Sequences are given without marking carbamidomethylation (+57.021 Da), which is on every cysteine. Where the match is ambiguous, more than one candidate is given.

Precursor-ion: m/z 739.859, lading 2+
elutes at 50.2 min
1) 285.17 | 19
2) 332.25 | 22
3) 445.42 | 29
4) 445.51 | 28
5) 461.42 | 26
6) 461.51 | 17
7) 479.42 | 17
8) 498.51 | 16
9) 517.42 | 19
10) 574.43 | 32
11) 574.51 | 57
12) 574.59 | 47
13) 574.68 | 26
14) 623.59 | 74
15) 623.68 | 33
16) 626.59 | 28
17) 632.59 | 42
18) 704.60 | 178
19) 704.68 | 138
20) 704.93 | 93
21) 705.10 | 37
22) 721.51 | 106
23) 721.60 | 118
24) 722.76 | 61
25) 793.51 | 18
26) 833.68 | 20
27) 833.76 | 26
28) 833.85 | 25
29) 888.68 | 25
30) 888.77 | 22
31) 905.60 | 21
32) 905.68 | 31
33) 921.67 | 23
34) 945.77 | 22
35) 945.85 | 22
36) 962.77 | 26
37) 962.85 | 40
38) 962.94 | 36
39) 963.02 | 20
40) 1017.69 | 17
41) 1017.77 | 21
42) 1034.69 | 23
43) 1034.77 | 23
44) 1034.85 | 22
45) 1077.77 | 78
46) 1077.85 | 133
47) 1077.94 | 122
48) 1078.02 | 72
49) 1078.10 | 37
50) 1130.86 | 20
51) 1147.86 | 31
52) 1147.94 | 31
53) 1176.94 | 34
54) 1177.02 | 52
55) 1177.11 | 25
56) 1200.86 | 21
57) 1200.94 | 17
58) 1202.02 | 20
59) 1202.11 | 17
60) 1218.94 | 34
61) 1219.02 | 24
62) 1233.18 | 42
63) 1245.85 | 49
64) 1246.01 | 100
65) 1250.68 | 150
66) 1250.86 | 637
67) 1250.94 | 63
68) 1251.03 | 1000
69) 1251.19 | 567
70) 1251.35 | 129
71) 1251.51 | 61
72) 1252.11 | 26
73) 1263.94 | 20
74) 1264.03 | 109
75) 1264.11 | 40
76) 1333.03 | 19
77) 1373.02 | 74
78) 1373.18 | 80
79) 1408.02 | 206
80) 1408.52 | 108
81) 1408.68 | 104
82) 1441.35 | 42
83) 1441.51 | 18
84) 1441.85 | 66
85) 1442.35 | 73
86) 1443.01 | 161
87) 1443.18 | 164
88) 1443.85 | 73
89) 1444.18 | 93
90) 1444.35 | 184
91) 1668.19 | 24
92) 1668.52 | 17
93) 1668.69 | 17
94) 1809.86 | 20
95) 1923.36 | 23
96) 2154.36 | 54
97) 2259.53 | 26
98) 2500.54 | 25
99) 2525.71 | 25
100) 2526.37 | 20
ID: TNSVDQM(ox)IELANK
Confidence: 90%
PTMs: oxidation on M7; Elemental formula: C60H103N17O24S; Theoretical neutral mass: 1477.7083 Da; Matched intensity: 11%; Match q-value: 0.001; Neutral mass: 1477.703 Da; Order not fixed by the main ion series: T1-N2, Q6-I8
Peak assignments:
ion	m/z
y9+	1077.85
y11+	1264.03
y11-H2O+	1246.01
y5+	574.51
y10+	1177.02
y11++	632.59
y8+	962.85
b11+	1218.94
b8+	905.68
b10+	1147.94
y4+	445.42
b8-NH3+	888.68
b9+	1034.77
y8-NH3+	945.77
b9-NH3+	1017.77
b11-H2O+	1200.86
b10-NH3+	1130.86
b12+	1333.03
b5+	517.42

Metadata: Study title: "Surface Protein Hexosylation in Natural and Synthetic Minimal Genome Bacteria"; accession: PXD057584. Species listed for the study: Mycoplasmoides genitalium G37 and Mycoplasma mycoides subsp. capri str. GM12. Sample conditions: strain: JCVI-Syn3A; material: membrane-enriched cell fraction; genotype: synthetic minimal genome; medium: SP4 medium with 3 mg/mL maltose; time: stationary phase; extract: trypsin/Lys-C digest, C18 cleanup. The proteins underwent trypsin digestion. Mass spectrometer: LTQ Orbitrap Velos Pro. Low-resolution MS/MS; allow 0.5 m/z on fragment masses.